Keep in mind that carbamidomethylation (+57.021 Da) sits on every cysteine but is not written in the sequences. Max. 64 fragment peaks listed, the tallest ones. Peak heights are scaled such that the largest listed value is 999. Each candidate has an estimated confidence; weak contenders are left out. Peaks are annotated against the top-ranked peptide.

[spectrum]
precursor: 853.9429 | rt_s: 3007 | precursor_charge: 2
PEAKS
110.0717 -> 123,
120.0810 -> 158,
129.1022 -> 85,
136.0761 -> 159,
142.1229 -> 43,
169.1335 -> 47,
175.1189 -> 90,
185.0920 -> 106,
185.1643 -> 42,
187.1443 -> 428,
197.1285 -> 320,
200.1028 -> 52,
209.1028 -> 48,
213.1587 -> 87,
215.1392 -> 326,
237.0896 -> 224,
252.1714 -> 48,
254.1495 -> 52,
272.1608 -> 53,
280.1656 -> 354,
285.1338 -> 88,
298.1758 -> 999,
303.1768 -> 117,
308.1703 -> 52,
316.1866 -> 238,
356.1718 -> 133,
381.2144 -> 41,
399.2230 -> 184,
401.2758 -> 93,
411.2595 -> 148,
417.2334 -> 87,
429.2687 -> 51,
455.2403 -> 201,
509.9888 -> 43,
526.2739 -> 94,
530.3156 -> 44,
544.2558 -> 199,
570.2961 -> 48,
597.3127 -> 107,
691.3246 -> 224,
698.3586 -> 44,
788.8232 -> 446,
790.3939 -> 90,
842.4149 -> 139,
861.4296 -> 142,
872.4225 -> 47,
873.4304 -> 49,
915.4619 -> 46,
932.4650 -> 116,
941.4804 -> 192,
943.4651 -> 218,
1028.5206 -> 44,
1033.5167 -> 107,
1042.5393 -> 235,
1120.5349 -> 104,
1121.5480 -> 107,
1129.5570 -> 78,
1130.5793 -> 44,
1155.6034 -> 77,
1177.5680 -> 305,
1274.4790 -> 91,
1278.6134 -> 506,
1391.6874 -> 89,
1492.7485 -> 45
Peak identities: 298.18: b3-18; 1278.61: y13; 187.14: a2; 215.14: b2; 197.13: b2-18; 1177.57: y12; 316.19: b3; 237.09: y2; 691.32: y6; 455.24: int. AVFH; 544.26: y5; 120.08: imm(F); 411.26: b4-18; 861.43: y8; 356.17: int. FHA; 110.07: imm(H); 932.47: y9; 1121.55: y11 13C; 1033.52: y10; 1120.53: y11; 401.28: a4; 790.39: y7; 1391.69: y14; 285.13: int. FH; 417.23: int. TTIT; 272.16: int. ITG; 254.15: int. ITG-18; 308.17: int. HAV; 429.27: b4; 209.10: int. HA; 1492.75: y15; 530.32: b5
What it could be:
1. ITTITGSTAAVFHAVSM - secure
Formula: C75H123N19O24S; Protein match: Poly(rC)-binding protein 4 (PCBP4, P57723); Residues: 62-78; Protein's organism: Homo sapiens; Neutral mass: 1705.871 Da; Residues whose order the peaks leave open: I1-T2, H13-V15, S16-M17

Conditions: Taxonomy: Homo sapiens. The fragments were produced by HCD.